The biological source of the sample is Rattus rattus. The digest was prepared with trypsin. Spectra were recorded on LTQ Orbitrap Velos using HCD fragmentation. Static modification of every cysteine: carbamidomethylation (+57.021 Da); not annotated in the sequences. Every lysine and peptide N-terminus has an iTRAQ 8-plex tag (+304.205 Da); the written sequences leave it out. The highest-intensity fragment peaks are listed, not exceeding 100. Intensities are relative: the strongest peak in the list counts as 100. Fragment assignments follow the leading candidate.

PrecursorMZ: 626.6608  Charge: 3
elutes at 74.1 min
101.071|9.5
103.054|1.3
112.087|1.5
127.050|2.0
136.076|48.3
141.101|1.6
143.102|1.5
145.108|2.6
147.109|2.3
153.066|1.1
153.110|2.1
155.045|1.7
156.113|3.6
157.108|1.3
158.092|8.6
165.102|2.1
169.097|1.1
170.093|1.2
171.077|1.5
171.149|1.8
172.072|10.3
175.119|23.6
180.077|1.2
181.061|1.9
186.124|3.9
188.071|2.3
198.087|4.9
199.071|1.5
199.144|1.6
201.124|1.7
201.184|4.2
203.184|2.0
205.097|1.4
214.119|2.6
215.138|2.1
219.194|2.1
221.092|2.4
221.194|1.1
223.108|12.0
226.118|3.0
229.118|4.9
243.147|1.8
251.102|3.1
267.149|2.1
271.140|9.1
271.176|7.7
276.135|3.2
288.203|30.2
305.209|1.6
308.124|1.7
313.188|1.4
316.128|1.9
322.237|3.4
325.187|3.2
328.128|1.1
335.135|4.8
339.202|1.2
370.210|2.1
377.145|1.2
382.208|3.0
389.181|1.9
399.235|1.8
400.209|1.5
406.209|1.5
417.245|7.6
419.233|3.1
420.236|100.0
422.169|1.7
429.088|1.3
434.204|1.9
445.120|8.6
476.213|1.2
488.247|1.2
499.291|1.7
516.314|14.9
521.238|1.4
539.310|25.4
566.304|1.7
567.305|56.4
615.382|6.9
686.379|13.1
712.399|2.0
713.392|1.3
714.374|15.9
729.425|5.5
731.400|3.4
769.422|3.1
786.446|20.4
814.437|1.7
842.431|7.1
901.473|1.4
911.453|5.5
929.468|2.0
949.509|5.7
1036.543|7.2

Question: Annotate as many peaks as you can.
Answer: y1 (175.119) | y2 (288.203) | y3 (417.245) | y4 (516.314) | y5 (615.382) | y6 (729.425) | y7 (786.446) | y8 (949.509) | y9 (1036.543) | b1 (420.236) | b2 (567.305) | b3 (714.374) | b4 (842.431) | b5 (929.468) | y1-H2O (157.108) | y1-NH3 (158.092) | y2-NH3 (271.176) | y3-H2O (399.235) | y4-NH3 (499.291) | y6-NH3 (712.399) | y7-NH3 (769.422) | b5-H2O (911.453) | a2 (539.310) | a3 (686.379) | a4 (814.437) | a5 (901.473) | int(VV-CO) (171.149) | int(GN) (172.072) | int(NV-CO) (186.124) | int(VV) (199.144) | int(VE-CO) (201.124) | int(NV) (214.119) | int(YG) (221.092) | int(SY-CO) (223.108) | int(VE) (229.118) | int(SY) (251.102) | int(GNV) (271.140) | int(FQ) (276.135) | int(SYG) (308.124) | int(NVV) (313.188) | int(YGN) (335.135) | int(GNVV) (370.210) | int(SYGN) (422.169) | int(YGNV) (434.204) | Imm-Q (101.071) | Imm-R-NH3 (112.087) | Imm-Y (136.076) | tag ion (305.209) | y6-NH3 isotope (713.392)

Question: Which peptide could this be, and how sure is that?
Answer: DFFQSYGNVVELR (99%)

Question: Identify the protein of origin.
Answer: Ras GTPase-activating protein-binding protein 1 (G3bp1, D3ZYS7, Rattus norvegicus), residues 356 to 368; the same sequence is also encoded elsewhere (other genes: 1).